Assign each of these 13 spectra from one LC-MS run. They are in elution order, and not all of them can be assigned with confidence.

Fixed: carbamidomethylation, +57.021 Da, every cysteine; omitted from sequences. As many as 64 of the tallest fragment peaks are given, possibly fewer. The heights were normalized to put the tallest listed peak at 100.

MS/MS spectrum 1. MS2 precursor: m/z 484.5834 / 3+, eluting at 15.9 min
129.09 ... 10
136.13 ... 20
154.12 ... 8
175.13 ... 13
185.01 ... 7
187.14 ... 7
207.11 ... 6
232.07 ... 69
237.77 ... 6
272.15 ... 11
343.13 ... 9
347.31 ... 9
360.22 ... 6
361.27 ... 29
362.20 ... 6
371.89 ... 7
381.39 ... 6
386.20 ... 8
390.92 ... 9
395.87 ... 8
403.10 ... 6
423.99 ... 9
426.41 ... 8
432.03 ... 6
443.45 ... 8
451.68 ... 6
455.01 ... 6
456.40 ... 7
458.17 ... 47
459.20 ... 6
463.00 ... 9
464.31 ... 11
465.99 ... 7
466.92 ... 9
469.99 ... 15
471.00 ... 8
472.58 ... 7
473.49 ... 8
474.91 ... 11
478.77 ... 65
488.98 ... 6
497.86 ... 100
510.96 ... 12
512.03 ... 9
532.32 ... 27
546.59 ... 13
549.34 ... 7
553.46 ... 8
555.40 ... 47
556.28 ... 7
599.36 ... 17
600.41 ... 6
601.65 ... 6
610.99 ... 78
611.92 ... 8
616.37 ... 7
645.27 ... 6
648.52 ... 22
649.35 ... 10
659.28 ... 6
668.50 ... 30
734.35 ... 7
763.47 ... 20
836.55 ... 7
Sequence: VSRN[Deamidated]GGTYLRDGR
Confidence in the match: strong, 95%
Close rivals: none in contention
Marked peaks:
175.13: y1
232.07: y2
347.31: y3
616.37: y5
497.86: y9^2
555.40: y10^2
187.14: b2
343.13: b3
458.17: b4
836.55: b8
553.46: b10^2
610.99: b11^2
599.36: y5-NH3
478.77: p-H2O^3
136.13: imm(Y)
459.20: b4 iso1
600.41: y5-NH3 iso1

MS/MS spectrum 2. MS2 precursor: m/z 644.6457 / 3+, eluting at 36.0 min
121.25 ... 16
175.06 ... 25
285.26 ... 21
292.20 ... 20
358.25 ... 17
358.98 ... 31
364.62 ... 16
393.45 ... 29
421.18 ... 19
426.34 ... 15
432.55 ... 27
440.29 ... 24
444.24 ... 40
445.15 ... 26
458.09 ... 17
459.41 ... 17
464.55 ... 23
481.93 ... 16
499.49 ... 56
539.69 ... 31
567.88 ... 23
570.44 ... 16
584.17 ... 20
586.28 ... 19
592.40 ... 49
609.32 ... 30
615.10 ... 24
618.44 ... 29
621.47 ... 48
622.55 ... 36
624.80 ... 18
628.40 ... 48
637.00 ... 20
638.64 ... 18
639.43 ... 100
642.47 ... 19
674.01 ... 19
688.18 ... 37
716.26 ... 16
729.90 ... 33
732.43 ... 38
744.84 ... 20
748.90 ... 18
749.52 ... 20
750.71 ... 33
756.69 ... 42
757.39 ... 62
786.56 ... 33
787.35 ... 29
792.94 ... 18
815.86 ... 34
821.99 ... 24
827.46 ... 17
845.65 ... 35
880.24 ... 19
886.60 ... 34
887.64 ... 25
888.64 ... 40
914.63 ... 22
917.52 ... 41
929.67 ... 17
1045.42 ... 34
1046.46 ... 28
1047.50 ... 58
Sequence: SRDVQEAMQHQAEFVR with an M+1 precursor
Confidence in the match: strong, 90%
Close rivals: none in contention
Marked peaks:
175.06: y1
421.18: y3
621.47: y5
749.52: y6
886.60: y7
586.28: b5
358.25: b6^2
786.56: b7
917.52: b8
459.41: b8^2
1045.42: b9
440.29: b4-H2O
638.64: p-H2O^3
1046.46: b9 iso1

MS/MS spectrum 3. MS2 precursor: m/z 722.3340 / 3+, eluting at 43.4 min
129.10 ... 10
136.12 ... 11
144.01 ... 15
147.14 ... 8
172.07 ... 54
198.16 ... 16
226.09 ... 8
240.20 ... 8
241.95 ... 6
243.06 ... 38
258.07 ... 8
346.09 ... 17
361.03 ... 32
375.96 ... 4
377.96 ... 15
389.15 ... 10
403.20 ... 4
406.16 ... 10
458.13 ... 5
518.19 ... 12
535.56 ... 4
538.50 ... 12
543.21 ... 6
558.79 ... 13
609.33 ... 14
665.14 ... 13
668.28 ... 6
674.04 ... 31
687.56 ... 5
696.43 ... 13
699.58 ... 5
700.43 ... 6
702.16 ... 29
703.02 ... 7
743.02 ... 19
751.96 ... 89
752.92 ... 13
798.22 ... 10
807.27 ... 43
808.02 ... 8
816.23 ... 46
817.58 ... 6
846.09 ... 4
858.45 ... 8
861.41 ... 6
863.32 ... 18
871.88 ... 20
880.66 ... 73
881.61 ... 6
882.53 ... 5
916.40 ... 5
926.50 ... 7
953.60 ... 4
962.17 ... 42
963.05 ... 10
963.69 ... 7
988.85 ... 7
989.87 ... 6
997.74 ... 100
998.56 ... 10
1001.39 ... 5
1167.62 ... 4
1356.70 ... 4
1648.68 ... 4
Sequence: [Carbamyl]-QAYEQGVETARENANDAQK
Confidence in the match: strong, 90%
Close rivals: none in contention
Marked peaks:
147.14: y1
346.09: y3
558.79: y10^2
609.33: y11^2
674.04: y12^2
751.96: y14^2
816.23: y15^2
880.66: y16^2
962.17: y17^2
997.74: y18^2
172.07: b1
243.06: b2
406.16: b3
129.10: y1-H2O
258.07: y2-NH3
743.02: y14-H2O^2
538.50: y15-H2O^3
226.09: b2-NH3
389.15: b3-NH3
518.19: b4-NH3
702.16: b6-H2O
144.01: a1
377.96: a3
871.88: y16-NH3^2 or y16-H2O^2
136.12: imm(Y)
703.02: b6-H2O iso1

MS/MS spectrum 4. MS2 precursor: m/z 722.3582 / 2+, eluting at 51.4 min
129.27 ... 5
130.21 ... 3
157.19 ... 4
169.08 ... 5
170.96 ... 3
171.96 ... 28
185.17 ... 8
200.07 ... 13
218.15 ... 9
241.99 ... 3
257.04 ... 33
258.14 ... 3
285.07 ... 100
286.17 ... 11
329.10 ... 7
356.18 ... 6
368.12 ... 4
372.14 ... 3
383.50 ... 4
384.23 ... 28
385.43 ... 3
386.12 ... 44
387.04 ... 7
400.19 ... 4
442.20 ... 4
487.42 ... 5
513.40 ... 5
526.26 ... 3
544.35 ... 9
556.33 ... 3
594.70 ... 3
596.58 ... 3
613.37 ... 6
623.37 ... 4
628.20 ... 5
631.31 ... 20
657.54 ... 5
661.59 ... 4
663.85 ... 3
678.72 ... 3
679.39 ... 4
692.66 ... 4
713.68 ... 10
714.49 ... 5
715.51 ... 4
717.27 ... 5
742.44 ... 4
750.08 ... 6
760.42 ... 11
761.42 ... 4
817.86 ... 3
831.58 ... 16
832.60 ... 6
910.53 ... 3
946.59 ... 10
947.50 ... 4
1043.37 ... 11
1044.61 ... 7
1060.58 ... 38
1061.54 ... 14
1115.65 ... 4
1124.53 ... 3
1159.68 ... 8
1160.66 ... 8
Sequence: [Carbamyl]-GALVNDAESGTPAAK
Confidence in the match: strong, 90%
Close rivals: none in contention
Marked peaks:
218.15: y2
386.12: y4
487.42: y5
544.35: y6
631.31: y7
760.42: y8
831.58: y9
946.59: y10
1060.58: y11
1159.68: y12
171.96: b2
285.07: b3
384.23: b4
200.07: y2-H2O
526.26: y6-H2O
742.44: y8-H2O
1043.37: y11-NH3
257.04: a3
356.18: a4
713.68: p-H2O^2
385.43: b4 iso1
387.04: y4 iso1
761.42: y8 iso1
832.60: y9 iso1
947.50: y10 iso1
1061.54: y11 iso1

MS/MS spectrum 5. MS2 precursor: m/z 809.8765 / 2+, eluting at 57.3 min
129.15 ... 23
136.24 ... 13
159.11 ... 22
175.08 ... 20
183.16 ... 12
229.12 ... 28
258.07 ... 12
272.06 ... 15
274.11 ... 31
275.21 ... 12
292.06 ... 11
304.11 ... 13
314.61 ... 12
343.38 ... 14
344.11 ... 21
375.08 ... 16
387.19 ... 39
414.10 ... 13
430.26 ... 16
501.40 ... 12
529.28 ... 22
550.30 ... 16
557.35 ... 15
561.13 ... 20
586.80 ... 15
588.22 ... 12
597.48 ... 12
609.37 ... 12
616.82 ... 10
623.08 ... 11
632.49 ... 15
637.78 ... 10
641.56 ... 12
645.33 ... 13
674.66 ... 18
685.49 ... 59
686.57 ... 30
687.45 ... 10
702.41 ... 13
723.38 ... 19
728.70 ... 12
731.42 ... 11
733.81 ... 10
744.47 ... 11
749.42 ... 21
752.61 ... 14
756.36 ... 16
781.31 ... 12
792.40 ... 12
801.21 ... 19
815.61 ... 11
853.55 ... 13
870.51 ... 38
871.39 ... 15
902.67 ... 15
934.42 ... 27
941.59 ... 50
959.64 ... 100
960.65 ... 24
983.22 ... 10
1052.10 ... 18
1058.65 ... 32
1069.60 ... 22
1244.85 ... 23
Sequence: [Carbamyl]-DLDYQANAPQADVR
Confidence in the match: strong, 85%
Close rivals: something unlisted (very weak, 15%)
Marked peaks:
175.08: y1
274.11: y2
588.22: y5
685.49: y6
756.36: y7
870.51: y8
941.59: y9
1069.60: y10
616.82: y11^2
674.66: y12^2
159.11: b1
272.06: b2
387.19: b3
550.30: b4
749.42: b6
934.42: b8
801.21: p-H2O^2
136.24: imm(Y)
686.57: y6 iso1
871.39: y8 iso1

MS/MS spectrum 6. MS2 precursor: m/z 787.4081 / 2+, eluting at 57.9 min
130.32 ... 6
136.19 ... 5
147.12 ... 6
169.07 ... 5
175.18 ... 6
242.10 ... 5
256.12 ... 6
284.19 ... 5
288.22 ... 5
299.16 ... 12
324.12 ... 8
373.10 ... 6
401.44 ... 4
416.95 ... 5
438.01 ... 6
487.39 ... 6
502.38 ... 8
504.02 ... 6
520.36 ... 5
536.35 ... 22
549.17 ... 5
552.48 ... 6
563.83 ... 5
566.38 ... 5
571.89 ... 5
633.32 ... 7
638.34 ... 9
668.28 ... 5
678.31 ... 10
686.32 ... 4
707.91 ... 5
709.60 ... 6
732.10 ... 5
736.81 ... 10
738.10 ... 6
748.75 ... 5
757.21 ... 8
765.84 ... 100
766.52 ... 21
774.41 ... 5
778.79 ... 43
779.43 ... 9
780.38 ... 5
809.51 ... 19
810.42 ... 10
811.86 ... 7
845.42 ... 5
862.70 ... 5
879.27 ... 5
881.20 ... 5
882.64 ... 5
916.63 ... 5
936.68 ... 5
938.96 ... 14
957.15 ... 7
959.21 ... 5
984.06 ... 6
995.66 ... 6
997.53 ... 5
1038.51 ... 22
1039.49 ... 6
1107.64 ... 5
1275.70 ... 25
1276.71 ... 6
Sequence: [Carbamyl]-VRPAVAGDGGDITFR
Confidence in the match: moderate, 75%
Close rivals: something unlisted (very weak, 25%)
Marked peaks:
175.18: y1
536.35: y4
1107.64: y11
1275.70: y13
638.34: y13^2
299.16: b2
566.38: b5
809.51: b8
1038.51: b11
633.32: y5-H2O
778.79: p-H2O^2
810.42: b8 iso1
1039.49: b11 iso1
1276.71: y13 iso1

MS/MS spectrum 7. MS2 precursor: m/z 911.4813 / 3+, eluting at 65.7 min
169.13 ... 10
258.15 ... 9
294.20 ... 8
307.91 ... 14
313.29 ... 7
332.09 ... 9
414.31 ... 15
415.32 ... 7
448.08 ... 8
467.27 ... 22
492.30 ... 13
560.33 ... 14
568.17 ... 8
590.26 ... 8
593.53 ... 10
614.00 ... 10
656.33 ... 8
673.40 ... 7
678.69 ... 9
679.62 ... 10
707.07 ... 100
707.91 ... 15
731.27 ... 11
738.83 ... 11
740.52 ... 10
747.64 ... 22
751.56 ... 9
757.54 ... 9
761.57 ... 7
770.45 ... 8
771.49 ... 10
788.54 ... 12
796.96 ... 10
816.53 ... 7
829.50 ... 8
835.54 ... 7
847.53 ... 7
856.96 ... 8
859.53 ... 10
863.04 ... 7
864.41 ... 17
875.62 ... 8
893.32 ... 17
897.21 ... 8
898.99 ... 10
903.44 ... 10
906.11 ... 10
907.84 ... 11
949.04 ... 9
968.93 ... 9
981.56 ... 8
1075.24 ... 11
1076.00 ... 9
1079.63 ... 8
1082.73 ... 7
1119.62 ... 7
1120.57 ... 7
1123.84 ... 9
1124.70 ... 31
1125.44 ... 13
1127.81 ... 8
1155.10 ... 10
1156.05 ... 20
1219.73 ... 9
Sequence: ATAAGLPPPTGTVGQPPVPYAGGQVGSGAR with an M+1 precursor
Confidence in the match: weak, 60%
Close rivals: something unlisted (weak, 40%)
Marked peaks:
731.27: y8
788.54: y9
859.53: y10
1119.62: y12
560.33: y12^2
707.07: y15^2
679.62: b8
757.54: b17^2
656.33: y7-H2O
770.45: y9-H2O
467.27: b6-H2O

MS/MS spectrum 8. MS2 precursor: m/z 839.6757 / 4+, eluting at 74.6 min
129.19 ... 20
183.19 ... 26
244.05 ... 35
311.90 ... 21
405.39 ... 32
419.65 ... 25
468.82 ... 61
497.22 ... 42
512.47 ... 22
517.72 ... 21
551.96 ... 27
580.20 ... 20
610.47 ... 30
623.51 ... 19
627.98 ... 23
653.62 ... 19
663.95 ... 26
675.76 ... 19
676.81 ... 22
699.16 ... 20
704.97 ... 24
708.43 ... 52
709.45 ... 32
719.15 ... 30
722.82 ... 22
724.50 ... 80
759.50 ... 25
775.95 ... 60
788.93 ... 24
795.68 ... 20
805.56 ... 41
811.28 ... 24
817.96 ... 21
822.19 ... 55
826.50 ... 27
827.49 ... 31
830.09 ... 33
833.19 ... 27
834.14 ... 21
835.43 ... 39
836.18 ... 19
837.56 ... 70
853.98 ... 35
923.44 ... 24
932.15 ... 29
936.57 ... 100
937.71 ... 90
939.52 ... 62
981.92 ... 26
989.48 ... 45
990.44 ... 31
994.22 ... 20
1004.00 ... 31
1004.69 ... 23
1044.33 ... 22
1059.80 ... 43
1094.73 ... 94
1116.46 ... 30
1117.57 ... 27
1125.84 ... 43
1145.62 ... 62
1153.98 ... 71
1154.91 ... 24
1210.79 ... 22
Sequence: RQNLPDLVLGNEEGNDFVVEN[Deamidated]KDIELEAGK
Confidence in the match: moderate, 70%
Close rivals: RQNLPDLVLGNEEGN[Deamidated]DFVVENKDIELEAGK (very weak, 15%); something unlisted (very weak, 15%)
Too few site-determining ions to place the modification firmly.
Marked peaks, taking the likeliest candidate:
759.50: y7
853.98: y15^2
939.52: y17^2
1004.00: y18^2
1125.84: y20^2
1153.98: y21^2
1210.79: y22^2
512.47: b4
724.50: b6
837.56: b7
419.65: b7^2
936.57: b8
468.82: b8^2
675.76: b12^2
129.19: a1 or y1-H2O
835.43: p-H2O^4

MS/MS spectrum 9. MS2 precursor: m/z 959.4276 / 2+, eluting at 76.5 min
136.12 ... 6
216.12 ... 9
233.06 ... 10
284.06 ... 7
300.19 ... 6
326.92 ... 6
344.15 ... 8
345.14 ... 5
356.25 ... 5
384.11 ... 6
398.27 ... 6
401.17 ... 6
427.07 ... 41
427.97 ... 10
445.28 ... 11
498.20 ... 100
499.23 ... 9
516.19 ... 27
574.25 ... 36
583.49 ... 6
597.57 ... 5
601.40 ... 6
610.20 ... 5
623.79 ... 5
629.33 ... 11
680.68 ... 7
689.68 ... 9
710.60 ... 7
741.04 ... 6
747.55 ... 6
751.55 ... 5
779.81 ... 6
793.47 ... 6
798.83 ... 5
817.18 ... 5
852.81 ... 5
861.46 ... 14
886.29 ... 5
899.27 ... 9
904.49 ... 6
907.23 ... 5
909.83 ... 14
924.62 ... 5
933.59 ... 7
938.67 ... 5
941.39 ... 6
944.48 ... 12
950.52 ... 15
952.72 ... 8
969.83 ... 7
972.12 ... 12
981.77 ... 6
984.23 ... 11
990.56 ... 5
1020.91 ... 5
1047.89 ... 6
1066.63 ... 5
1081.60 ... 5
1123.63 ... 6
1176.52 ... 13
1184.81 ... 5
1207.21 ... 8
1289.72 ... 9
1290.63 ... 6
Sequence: [Carbamyl]-GDQTAIIWEGDDPNESK
Confidence in the match: strong, 85%
Close rivals: something unlisted (very weak, 15%)
Marked peaks:
574.25: y5
861.46: y8
990.56: y9
1176.52: y10
1289.72: y11
909.83: y16^2
216.12: b2
344.15: b3
445.28: b4
516.19: b5
629.33: b6
427.07: b4-H2O
498.20: b5-H2O
601.40: a6
950.52: p-H2O^2
427.97: b4-H2O iso1
1290.63: y11 iso1

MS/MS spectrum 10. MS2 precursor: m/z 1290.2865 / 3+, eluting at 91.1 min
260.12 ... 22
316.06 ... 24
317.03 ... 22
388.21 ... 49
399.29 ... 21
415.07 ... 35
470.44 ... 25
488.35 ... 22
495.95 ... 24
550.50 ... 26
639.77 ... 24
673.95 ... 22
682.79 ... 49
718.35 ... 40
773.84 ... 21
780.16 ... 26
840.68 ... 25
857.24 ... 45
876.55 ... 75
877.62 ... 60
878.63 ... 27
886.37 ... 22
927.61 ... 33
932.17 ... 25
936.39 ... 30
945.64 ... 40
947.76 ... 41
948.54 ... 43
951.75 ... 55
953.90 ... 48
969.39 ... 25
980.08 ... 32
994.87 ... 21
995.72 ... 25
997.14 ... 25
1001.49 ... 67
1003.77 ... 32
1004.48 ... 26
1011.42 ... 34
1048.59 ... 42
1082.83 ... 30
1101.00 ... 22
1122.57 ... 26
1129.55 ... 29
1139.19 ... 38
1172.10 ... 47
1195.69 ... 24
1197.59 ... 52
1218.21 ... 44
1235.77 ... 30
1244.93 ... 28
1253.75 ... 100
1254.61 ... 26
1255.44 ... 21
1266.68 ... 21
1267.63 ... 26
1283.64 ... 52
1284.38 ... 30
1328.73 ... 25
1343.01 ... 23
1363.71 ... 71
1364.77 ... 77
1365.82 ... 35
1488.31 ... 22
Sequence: IVGVEGERLEGDEGTSQDFVMANAPAFTAPDDAAFLK with an M+1 precursor
Confidence in the match: strong, 85%
Close rivals: something unlisted (very weak, 15%)
Marked peaks:
260.12: y2
876.55: y8
947.76: y9
1048.59: y10
1195.69: y11
1266.68: y12
1363.71: y13
840.68: b8
1082.83: b10
1122.57: b11-NH3
927.61: b18-H2O^2
470.44: a5
936.39: b18^2 or b9-NH3
1284.38: p-H2O^3

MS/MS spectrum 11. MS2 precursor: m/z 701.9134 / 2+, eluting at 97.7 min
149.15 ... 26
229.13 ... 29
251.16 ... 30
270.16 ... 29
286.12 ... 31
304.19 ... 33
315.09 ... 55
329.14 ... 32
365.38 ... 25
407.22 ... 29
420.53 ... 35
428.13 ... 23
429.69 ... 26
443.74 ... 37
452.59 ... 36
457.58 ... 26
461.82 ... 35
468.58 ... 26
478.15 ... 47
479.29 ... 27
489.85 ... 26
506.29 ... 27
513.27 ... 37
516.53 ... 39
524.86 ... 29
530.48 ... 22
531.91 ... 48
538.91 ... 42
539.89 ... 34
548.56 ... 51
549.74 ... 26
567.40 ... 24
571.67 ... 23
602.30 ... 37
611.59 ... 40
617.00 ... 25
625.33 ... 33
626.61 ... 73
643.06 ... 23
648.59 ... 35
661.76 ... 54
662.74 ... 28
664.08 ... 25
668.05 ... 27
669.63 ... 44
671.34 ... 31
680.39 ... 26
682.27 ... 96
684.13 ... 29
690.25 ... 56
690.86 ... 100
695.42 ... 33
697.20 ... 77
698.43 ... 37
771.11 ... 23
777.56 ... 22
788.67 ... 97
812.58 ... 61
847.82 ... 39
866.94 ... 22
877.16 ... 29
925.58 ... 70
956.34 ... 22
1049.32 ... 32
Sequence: [Carbamyl]-LLAHIADIPQLR
Confidence in the match: very weak, 30%
Close rivals: something unlisted (moderate, 70%)
Marked peaks:
513.27: y4
626.61: y5
812.58: y7
925.58: y8
531.91: y9^2
567.40: y10^2
270.16: b2
478.15: b4
777.56: b7

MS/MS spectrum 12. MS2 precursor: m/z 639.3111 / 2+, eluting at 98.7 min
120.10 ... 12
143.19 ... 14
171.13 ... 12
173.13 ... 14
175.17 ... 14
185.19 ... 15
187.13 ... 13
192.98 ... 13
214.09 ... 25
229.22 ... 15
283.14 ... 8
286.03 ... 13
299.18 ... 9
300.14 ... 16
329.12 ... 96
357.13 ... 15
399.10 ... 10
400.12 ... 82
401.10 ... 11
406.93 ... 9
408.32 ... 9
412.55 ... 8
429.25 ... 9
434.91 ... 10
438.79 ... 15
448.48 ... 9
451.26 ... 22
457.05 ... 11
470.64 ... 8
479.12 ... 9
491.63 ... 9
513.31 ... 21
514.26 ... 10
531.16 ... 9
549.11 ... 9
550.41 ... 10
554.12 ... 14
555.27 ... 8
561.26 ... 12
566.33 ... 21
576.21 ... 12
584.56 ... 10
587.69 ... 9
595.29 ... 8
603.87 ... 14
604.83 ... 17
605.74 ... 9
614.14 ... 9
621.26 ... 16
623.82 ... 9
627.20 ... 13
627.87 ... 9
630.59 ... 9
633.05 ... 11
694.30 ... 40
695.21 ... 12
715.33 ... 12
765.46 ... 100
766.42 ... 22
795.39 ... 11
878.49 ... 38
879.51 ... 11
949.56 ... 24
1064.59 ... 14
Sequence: [Carbamyl]-GLDALAQDFER
Confidence in the match: strong, 90%
Close rivals: none in contention
Marked peaks:
175.17: y1
451.26: y3
566.33: y4
694.30: y5
765.46: y6
878.49: y7
949.56: y8
1064.59: y9
214.09: b2
329.12: b3
400.12: b4
513.31: b5
630.59: p-H2O^2
120.10: imm(F)
401.10: b4 iso1
695.21: y5 iso1
766.42: y6 iso1
879.51: y7 iso1

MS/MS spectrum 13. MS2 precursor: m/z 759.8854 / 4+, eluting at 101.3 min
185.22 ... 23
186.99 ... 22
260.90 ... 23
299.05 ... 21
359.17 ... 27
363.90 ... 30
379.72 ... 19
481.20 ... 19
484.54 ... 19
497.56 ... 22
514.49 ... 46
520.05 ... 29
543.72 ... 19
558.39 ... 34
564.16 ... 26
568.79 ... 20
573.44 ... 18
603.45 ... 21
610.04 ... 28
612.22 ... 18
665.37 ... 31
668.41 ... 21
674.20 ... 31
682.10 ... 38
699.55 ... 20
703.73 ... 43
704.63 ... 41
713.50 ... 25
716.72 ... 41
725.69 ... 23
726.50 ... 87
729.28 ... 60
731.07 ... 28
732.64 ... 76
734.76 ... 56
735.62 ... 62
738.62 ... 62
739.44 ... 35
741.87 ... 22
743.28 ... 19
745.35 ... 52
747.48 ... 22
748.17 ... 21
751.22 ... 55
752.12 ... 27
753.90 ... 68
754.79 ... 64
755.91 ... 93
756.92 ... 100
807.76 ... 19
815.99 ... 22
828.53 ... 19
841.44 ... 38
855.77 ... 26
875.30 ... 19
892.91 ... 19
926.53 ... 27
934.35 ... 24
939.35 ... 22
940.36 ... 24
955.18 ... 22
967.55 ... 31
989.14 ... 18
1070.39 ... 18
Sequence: LGLSLAPASEIGLGDEGVAVMDVDPDGPAAAK with an M+1 precursor
Confidence in the match: very weak, 30%
Close rivals: LGLSLAPASELGLGDEGVAVMDVDPDGPAAAK with an M+1 precursor (very weak, 30%); something unlisted (weak, 40%)
I/L variants: identical fragment masses.
Marked peaks, taking the likeliest candidate:
514.49: y6
726.50: y8
363.90: y8^2
841.44: y9
756.92: y16^2
484.54: b5

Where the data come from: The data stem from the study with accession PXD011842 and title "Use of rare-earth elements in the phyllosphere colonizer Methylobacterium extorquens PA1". The origin of the sample is Methylorubrum extorquens PA1. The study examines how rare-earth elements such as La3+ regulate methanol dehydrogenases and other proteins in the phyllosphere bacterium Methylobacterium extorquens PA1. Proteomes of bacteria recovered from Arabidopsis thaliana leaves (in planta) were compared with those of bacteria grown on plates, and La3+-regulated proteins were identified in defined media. Recorded for this sample: strain: PA1; material: bacterial cells; setting: in planta (Arabidopsis thaliana phyllosphere). Proteolysis was carried out with trypsin. These are HCD spectra acquired on Orbitrap Fusion. Fragment m/z values are accurate only to about 0.5.